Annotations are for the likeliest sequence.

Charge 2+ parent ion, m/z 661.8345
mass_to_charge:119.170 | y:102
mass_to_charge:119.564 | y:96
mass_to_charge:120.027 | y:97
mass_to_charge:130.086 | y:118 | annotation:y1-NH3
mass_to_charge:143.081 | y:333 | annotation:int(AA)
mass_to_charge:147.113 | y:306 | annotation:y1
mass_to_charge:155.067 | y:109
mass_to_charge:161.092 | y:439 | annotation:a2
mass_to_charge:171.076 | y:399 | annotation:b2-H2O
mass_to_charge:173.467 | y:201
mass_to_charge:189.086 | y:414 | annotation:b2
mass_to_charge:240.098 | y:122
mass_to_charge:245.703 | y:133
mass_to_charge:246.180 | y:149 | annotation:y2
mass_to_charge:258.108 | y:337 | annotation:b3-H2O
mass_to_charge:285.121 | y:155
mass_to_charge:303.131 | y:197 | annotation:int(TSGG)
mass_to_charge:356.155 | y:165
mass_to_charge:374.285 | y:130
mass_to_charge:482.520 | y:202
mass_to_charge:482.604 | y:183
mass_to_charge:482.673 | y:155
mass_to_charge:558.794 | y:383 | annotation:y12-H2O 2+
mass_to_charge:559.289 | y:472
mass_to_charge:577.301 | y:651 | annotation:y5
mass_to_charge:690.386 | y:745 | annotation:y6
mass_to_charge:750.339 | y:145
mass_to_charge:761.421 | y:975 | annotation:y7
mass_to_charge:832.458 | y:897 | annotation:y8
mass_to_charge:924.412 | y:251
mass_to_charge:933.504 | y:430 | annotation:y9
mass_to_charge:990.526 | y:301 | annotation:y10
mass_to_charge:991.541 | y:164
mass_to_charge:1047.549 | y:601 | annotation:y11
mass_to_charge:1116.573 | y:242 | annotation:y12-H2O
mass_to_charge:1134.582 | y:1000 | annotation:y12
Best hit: STSGGTAALGC[+58.0055]LVK
Confidence in the match: very strong, 99%
Modified residues: carboxymethylation on C11; Formula: C54H95N15O21S; Intensity explained: 76%; Backbone bonds with an ion: 10 of 13; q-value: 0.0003; Protein: IgG3 (IGHG3, A0A4E9FT70); Taxon: Mus musculus; Precursor neutral mass: 1321.654 Da

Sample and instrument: Sample: Mus musculus. The proteins had been digested by trypsin. Tandem mass spectra were obtained on Orbitrap Fusion.